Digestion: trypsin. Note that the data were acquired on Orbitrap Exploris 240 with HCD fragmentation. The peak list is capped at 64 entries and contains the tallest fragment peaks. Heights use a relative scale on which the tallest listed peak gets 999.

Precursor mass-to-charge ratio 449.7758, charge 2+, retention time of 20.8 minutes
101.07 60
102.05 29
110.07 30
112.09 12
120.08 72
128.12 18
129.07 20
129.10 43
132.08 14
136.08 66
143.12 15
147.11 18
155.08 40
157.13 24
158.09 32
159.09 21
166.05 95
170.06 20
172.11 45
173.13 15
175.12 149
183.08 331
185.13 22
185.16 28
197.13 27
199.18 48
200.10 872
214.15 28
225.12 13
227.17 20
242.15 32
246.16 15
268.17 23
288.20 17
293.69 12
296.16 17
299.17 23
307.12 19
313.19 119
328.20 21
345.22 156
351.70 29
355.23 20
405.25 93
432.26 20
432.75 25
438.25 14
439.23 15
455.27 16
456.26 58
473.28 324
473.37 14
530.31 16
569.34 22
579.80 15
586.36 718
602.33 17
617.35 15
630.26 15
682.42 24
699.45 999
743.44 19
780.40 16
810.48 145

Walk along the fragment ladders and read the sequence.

The uncharged mass of the precursor at m/z 449.7758 (2+) is 897.537 Da.

y series, C-terminal end first, starting from the mass of water plus a proton (19.018):
y1 175.12: +156.10 = R
y2 288.20: +113.08 = L/I
y3 345.22: +57.02 = G
y4 473.28: +128.06 = Q
y5 586.36: +113.08 = L/I
y6 699.45: +113.09 = L/I
Beyond the last y ion, up to the whole peptide (MH+): 199.09 = possibly A + Q (order not shown)

b ions, from the N-terminus, starting at a proton (1.007):
b2 200.10: +199.09 = possibly A + Q (order not shown)
b3 313.19: +113.09 = L/I

From these steps alone: {199.09}LLQGLR. Any L could be I.

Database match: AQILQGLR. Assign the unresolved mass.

199.09 = AQ (calculated 199.096)
Calculated mass 897.540 Da; observed 897.537 Da.

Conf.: firm, 98%
Peak annotations: 699.45 -> y6+ | 200.10 -> b2+ | 586.36 -> y5+ | 183.08 -> b2-NH3+ | 473.28 -> y4+ | 345.22 -> y3+ | 175.12 -> y1+ | 810.48 -> y7-NH3+ | 313.19 -> b3+ | 101.07 -> imm. Q | 456.26 -> y4-NH3+ | 199.18 -> internal IL-CO | 172.11 -> a2+ | 158.09 -> y1-NH3+ | 242.15 -> internal QI | 214.15 -> internal QI-CO | 682.42 -> y6-NH3+ | 299.17 -> internal LQG | 569.34 -> y5-NH3+ | 328.20 -> y3-NH3+ | 227.17 -> internal IL | 355.23 -> internal QIL | 296.16 -> b3-NH3+ | 288.20 -> y2+ | 293.69 -> y5++ | 112.09 -> imm. R-NH3